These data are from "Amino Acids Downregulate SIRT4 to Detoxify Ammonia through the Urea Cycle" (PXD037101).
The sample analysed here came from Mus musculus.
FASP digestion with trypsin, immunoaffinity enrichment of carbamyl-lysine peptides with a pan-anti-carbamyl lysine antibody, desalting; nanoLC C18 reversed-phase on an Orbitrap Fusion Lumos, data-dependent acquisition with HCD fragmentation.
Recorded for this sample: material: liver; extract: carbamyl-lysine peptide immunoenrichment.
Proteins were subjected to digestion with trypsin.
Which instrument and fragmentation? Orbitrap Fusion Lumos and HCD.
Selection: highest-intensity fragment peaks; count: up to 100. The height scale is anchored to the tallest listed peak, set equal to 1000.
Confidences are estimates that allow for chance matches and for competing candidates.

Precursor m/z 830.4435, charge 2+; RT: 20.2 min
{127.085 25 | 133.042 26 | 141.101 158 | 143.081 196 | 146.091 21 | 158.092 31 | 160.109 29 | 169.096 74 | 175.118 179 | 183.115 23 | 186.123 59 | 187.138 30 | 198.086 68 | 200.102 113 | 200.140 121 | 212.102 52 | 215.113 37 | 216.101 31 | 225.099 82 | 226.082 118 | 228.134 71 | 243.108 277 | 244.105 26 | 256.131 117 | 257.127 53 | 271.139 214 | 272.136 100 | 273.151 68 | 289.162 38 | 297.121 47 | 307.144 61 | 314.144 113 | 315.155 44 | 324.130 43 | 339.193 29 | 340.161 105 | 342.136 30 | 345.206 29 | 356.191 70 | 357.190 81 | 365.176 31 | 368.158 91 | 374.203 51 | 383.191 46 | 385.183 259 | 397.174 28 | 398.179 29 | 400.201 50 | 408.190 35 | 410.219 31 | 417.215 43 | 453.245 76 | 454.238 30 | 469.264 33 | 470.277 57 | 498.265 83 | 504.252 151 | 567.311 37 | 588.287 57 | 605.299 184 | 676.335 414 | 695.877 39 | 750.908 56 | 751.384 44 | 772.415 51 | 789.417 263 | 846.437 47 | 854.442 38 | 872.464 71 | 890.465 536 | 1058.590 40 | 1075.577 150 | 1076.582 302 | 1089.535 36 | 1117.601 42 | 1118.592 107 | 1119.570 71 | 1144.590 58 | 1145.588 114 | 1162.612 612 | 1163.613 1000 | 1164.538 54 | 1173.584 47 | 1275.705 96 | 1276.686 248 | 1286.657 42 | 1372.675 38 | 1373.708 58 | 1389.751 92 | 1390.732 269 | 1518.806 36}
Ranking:
* AAQNISK[Carbamidomethyl]TIATSQNR 90%
Mods: carbamidomethylation on K7
Elemental formula: C67H118N24O25
Monoisotopic mass: 1658.8700 Da
Precursor mass error: +1.5 ppm
Explained intensity: 51%
Cleavages seen: 13 of 14
Observed mass: 1658.872 Da
Order taken from the database: none
Ions assigned:
| m/z | ion |
|---|---|
| 143.081 | b2 |
| 158.092 | y1-NH3 |
| 175.118 | y1 |
| 200.102 | int. AQ |
| 200.140 | int. NI-CO |
| 215.113 | int. QN-CO |
| 228.134 | int. NI |
| 243.108 | int. QN |
| 271.139 | b3 |
| 272.136 | y2-NH3 |
| 289.162 | y2 |
| 314.144 | int. AQN |
| 356.191 | int. QNI |
| 368.158 | b4-NH3 |
| 374.203 | int. SK[Carbamidomethyl]T |
| 385.183 | b4 |
| 417.215 | y3 |
| 498.265 | b5 |
| 504.252 | y4 |
| 605.299 | y5 |
| 676.335 | y6 |
| 789.417 | y7 |
| 854.442 | b8-NH3 |
| 872.464 | y8-H2O |
| 890.465 | y8 |
| 1075.577 | y9 |
| 1144.590 | y10-H2O |
| 1145.588 | y10-NH3 |
| 1162.612 | y10 |
| 1275.705 | y11 |
| 1389.751 | y12 |